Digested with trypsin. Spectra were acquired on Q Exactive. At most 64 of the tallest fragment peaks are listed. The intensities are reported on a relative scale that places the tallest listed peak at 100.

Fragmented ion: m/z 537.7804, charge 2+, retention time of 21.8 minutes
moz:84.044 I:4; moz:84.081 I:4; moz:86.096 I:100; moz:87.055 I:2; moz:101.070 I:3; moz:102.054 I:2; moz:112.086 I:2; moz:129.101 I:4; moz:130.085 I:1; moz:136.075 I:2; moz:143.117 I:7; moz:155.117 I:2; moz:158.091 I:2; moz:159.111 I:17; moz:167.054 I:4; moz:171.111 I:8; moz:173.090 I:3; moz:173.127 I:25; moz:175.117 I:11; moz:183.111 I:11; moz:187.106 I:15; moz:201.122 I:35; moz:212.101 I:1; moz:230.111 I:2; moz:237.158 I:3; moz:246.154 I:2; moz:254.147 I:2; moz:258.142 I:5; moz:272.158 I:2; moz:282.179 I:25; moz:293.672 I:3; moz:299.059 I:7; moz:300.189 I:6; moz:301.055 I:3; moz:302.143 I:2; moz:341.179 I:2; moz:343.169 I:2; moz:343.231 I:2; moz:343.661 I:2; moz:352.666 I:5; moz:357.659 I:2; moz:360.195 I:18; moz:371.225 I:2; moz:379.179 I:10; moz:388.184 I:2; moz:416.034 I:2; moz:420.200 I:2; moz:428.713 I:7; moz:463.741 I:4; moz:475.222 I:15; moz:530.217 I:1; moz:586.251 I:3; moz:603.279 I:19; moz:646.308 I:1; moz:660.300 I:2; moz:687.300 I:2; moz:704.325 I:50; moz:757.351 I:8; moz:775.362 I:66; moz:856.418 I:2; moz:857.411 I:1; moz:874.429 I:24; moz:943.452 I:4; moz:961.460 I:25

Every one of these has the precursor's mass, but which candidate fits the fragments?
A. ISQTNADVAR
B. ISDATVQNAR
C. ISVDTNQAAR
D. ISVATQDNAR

Best fit: D
The b and y ion matches total 5 for A, 6 for B, 8 for C and 15 for D.

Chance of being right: 99%
Explained peaks: 84.044: Imm-Q-NH3; 86.096: Imm-L/I; 87.055: Imm-N; 101.070: Imm-Q; 112.086: Imm-R-NH3; 143.117: internal VA-CO; 158.091: y1-NH3; 159.111: internal SV-CO; 171.111: internal VA; 173.090: internal AT; 173.127: a2; 175.117: y1; 183.111: b2-H2O; 187.106: internal SV; 201.122: b2; 212.101: internal TQ-H2O; 230.111: internal TQ; 246.154: y2; 254.147: internal VAT-H2O; 258.142: internal SVA; 272.158: internal VAT; 282.179: b3-H2O; 300.189: b3; 302.143: y5²⁺; 343.169: y3-NH3; 343.231: a4; 343.661: y6-H2O²⁺; 352.666: y6²⁺; 360.195: y3; 371.225: b4; 379.179: y7-H2O²⁺; 388.184: y7²⁺; 428.713: y8-H2O²⁺; 475.222: y4; 586.251: y5-NH3; 603.279: y5; 687.300: y6-NH3; 704.325: y6; 757.351: y7-H2O; 775.362: y7; 856.418: y8-H2O; 857.411: y8-NH3; 874.429: y8; 943.452: y9-H2O; 961.460: y9